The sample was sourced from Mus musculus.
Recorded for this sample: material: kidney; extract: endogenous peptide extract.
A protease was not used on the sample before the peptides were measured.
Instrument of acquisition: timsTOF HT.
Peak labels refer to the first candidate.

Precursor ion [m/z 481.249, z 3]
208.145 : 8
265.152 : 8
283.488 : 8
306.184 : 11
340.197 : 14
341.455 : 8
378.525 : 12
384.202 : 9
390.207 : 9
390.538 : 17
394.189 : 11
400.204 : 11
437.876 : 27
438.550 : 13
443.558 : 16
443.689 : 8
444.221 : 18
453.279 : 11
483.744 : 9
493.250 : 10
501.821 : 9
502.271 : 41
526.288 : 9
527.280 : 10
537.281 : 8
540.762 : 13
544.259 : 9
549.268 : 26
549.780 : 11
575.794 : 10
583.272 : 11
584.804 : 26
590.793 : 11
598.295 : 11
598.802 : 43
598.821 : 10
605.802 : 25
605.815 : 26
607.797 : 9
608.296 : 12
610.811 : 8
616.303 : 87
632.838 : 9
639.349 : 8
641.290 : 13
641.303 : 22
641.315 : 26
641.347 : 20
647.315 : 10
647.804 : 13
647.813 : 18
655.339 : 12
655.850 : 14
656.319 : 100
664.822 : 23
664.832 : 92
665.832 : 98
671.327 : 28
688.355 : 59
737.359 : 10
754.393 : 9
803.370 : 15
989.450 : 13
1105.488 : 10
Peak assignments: 502.271 y4; 688.355 y5; 803.370 y6; 989.450 y7; 616.303 y9²⁺; 664.832 y10²⁺; 453.279 b4; 639.349 b5; 754.393 b6; 605.815 b9²⁺; 655.339 b10²⁺; 671.327 y5-NH3; 607.797 y9-NH3²⁺; 656.319 y10-NH3²⁺; 737.359 b6-NH3; 340.197 PKN internal; 641.303 PKNWD internal; 608.296 y9-NH3²⁺ M+1
Peptide call: LPKNWDWRNVN (confidence 99%)
Mods: none
Calculated monoisotopic mass: 1440.7262 Da
Matched intensity: 44%
Bond coverage: 8 of 10
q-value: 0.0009
Protein: Cathepsin Z (Ctsz, Q9WUU7)
Location: 64-74
Protein's organism: Mus musculus
Residues whose order the peaks leave open: K3-N4, R8-N9